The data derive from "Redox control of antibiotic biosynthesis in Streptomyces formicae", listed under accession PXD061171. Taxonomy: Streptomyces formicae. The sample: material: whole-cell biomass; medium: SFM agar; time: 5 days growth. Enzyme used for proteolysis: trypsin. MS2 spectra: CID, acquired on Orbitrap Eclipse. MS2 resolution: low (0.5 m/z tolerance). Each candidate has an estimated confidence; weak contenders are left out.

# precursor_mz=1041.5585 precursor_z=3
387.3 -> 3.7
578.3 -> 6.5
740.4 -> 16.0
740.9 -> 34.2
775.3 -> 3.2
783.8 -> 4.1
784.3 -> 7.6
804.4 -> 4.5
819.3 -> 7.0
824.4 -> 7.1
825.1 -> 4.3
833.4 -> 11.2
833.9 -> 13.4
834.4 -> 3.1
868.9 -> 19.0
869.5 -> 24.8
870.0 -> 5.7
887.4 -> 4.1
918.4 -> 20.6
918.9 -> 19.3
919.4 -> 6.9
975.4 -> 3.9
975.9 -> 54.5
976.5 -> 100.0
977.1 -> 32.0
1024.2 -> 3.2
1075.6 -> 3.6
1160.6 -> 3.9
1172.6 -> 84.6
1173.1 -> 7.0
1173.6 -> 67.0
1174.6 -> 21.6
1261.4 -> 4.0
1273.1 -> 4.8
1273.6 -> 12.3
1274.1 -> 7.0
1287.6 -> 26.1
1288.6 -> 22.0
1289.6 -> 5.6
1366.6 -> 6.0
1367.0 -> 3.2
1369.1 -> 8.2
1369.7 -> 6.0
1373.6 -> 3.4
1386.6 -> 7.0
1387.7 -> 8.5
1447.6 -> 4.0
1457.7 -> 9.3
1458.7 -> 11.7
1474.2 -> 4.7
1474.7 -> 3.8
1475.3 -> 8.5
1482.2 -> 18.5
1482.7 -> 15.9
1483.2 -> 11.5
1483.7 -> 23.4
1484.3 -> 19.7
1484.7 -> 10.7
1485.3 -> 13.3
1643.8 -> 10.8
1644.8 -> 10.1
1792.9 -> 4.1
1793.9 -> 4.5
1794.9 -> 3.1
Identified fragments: 387.3: y3 +VLR, 887.4: y8, 1075.6: y10 +TS, 1172.6: y11 +P, 1287.6: y12 +D, 1386.6: y13 +V, 1457.7: y14 +A, 1643.8: y16 +SV, 1273.6: y21^2+, 578.3: b2 +(tmtpro)-SW, 804.4: b4 +PE, 740.4: b7^2+ +K(tmtpro)QD, 783.8: b8^2+ +S, 833.9: b9^2+ +V, 868.9: b10^2+ +A, 918.4: b11^2+ +V, 976.5: b12^2+ +D, 1369.1: b20^2+, 1475.3: b22^2+ +VL, 1369.7: y13-NH3, 1288.6: y12 iso1, 1644.8: y16 iso1
Rank 1: (tmtpro)-SWPEK(tmtpro)QDSVAVDPTSGQVTDVLR (0.99)
Modifications: a TMTpro tag on the N-terminus and a TMTpro tag on K5; Monoisotopic mass: 3121.6541 Da; Taxon: Streptomyces formicae; Measured neutral mass: 3121.654 Da